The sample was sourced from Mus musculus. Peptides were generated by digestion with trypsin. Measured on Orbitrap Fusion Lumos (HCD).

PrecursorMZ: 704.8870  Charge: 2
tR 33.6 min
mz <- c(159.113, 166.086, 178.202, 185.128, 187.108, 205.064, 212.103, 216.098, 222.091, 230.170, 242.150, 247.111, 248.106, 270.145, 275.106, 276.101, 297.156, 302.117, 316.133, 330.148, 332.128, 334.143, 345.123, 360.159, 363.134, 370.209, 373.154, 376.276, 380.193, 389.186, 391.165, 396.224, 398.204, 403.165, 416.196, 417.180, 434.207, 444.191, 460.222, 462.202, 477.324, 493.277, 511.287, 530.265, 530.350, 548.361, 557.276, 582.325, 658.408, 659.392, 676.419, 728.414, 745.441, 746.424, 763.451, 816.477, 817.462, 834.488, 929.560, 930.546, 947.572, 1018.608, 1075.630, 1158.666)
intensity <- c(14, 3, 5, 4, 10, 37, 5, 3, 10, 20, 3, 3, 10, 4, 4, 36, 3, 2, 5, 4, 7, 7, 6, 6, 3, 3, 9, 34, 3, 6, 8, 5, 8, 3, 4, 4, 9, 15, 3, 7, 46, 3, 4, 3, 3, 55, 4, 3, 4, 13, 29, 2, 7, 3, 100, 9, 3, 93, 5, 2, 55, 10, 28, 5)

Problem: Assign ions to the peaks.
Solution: [(376.276, "y_1 +K(tmt)"), (477.324, "y_2 +T"), (548.361, "y_3 +A"), (676.419, "y_4 +Q"), (763.451, "y_5 +S"), (834.488, "y_6 +A"), (947.572, "y_7 +L"), (1018.608, "y_8 +A"), (1075.630, "y_9 +G"), (187.108, "b_2 +SV"), (334.143, "b_3 +M(ox)"), (391.165, "b_4 +G"), (462.202, "b_5 +A"), (530.350, "y_3-H2O"), (658.408, "y_4-H2O"), (659.392, "y_4-NH3"), (745.441, "y_5-H2O"), (746.424, "y_5-NH3"), (816.477, "y_6-H2O"), (817.462, "y_6-NH3"), (929.560, "y_7-H2O"), (930.546, "y_7-NH3"), (1158.666, "y_10-CH4SO"), (270.145, "b_3-CH4SO"), (316.133, "b_3-H2O"), (373.154, "b_4-H2O"), (398.204, "b_5-CH4SO"), (444.191, "b_5-H2O"), (511.287, "b_6-CH4SO"), (557.276, "b_6-H2O"), (582.325, "b_7-CH4SO"), (159.113, "a_2"), (434.207, "a_5"), (185.128, "internal AL"), (205.064, "internal M(ox)G"), (216.098, "internal SQ"), (242.150, "internal GAL"), (247.111, "internal VM(ox)"), (276.101, "internal M(ox)GA"), (389.186, "internal M(ox)GAL"), (230.170, "intact tag")]

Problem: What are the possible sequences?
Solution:
1. SVM(ox)GALASQATK(tmt) (99%)

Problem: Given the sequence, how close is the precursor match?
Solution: The error is 0.0 ppm, given a calculated m/z of 704.8870.